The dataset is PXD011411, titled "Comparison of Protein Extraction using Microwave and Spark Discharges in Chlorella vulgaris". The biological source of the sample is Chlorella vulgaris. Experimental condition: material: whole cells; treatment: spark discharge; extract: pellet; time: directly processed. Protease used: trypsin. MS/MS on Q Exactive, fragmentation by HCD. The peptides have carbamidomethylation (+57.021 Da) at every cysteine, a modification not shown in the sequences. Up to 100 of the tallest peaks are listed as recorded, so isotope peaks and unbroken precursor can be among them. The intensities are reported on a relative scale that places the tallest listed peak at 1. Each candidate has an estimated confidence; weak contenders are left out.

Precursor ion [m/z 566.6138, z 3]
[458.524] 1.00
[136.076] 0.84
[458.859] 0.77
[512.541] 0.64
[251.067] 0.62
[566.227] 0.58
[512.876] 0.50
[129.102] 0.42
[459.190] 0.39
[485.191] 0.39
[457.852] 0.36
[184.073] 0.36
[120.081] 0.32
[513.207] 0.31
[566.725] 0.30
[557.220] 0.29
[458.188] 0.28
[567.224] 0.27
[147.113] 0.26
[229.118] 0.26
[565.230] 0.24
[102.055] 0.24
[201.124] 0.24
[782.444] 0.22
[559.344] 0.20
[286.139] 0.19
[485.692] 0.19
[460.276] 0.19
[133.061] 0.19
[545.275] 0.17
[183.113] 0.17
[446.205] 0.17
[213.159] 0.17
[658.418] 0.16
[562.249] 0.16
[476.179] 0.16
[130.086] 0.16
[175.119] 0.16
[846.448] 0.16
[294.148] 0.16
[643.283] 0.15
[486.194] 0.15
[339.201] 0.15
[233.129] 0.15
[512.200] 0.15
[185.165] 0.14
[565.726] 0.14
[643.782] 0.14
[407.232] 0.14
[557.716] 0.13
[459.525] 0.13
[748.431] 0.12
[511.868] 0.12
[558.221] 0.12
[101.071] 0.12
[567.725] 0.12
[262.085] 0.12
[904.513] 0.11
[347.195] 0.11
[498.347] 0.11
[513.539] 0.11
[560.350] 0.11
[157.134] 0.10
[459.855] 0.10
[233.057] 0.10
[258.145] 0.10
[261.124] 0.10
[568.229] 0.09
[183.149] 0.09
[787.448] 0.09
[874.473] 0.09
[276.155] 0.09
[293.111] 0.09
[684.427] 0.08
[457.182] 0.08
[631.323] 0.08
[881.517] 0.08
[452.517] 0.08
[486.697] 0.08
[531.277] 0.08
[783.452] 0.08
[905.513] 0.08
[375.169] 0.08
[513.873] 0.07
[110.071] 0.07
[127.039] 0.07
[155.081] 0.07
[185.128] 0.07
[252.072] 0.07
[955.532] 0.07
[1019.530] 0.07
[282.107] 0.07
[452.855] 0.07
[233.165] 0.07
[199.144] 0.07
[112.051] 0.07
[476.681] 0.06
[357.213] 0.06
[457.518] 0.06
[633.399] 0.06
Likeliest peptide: QM[Oxidation]TLEEYEVVLAEK (firm)
Modified residues: oxidation on M2; Chemical formula: C74H120N16O27S; Theoretical neutral mass: 1696.8230 Da; Matched intensity: 17%; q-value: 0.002; Protein match: Hyaluronan/mRNA-binding protein domain-containing protein (D9Q98_008216, A0A9D4TGA8); Taxon: Chlorella vulgaris; Observed mass: 1696.820 Da
Marked peaks:
101.071 → a1
102.055 → immonium E
129.102 → y1-H2O
130.086 → y1-NH3
136.076 → immonium Y
147.113 → y1
258.145 → y2-H2O
276.155 → y2
347.195 → y3
460.276 → y4
531.277 → y9-H2O²⁺
559.344 → y5
560.350 → y5+i
658.418 → y6
787.448 → y7